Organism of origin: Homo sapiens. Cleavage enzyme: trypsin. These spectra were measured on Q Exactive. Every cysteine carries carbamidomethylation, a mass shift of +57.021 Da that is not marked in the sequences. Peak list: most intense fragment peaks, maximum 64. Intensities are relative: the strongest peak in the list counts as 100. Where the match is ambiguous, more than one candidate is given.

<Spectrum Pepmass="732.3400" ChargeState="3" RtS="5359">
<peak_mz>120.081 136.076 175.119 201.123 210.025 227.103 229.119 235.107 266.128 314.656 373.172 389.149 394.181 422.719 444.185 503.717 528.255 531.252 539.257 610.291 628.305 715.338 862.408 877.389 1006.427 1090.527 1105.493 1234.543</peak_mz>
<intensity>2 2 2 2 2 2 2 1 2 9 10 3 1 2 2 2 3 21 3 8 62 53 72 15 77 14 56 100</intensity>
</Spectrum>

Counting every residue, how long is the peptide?
Residue count: 20.

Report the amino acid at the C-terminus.
Arginine, R.

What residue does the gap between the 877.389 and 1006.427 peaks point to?
A residue mass of 129.043, that of glutamine (Q) with deamidation, matches the observed gap of 129.038.

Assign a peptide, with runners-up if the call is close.
YGGLHFSDQ[Deamidated]VEVFSPPGSDR
Match probability: 98%

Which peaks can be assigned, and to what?
120.081 -> imm(F); 136.076 -> imm(Y); 175.119 -> y1; 201.123 -> internal Q[Deamidated]V-CO; 229.119 -> internal Q[Deamidated]V; 235.107 -> internal FS; 266.128 -> y5++; 314.656 -> y6++; 503.717 -> b9++; 528.255 -> b5; 531.252 -> y5; 610.291 -> y6-H2O; 628.305 -> y6; 715.338 -> y7; 862.408 -> y8; 877.389 -> b8; 1006.427 -> b9; 1090.527 -> y10; 1105.493 -> b10; 1234.543 -> b11

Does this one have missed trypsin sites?
The peptide contains none.

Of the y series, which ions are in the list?
y1, y5, y6, y7, y8 and y10.